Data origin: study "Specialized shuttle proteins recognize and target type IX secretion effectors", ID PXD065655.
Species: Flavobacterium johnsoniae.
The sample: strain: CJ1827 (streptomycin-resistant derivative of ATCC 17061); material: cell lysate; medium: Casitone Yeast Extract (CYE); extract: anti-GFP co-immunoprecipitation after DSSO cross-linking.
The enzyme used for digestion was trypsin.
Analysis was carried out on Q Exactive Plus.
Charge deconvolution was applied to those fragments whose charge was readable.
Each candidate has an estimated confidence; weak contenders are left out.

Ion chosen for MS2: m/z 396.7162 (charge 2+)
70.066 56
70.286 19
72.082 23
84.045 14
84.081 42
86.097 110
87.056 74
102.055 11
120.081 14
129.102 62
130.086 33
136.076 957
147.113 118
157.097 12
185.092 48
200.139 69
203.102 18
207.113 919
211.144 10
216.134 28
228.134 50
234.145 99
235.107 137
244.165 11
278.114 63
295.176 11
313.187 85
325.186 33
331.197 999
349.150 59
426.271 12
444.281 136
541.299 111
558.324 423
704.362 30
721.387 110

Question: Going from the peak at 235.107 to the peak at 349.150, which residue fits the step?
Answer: For a gap of 114.043, the match is asparagine (N), with residue mass 114.043.

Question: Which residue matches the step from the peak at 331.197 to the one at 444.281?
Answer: The observed gap, 113.084, agrees with the residue mass of leucine or isoleucine (L/I), 113.084.

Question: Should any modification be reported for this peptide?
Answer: Negative.

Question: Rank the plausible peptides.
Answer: AYNLPSK [confident]

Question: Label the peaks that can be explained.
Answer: 70.07 is immonium P | 84.08 is immonium K-NH3 | 86.10 is immonium L/I | 87.06 is immonium N | 129.10 is y1-H2O | 130.09 is y1-NH3 | 136.08 is immonium Y | 147.11 is y1 | 157.10 is internal PS-CO | 185.09 is internal PS | 200.14 is internal NL-CO | 207.11 is a2 | 211.14 is internal LP | 216.13 is y2-H2O | 228.13 is internal NL | 234.15 is y2 | 235.11 is b2 | 278.11 is internal YN | 313.19 is y3-H2O | 325.19 is internal NLP | 331.20 is y3 | 349.15 is b3 | 426.27 is y4-H2O | 444.28 is y4 | 541.30 is y5-NH3 | 558.32 is y5 | 704.36 is y6-NH3 | 721.39 is y6

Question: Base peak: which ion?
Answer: Ion y3 is the peak at m/z 331.197: the last 3 residues (PSK), charge 1+.

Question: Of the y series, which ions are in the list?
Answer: y1, y2, y3, y4, y5 and y6.

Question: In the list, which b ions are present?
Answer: b2 and b3.

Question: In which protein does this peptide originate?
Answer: Dipeptidyl-peptidase-4 (SAMN05444388_101522, A0A1M5GQZ5), residues 466 to 472.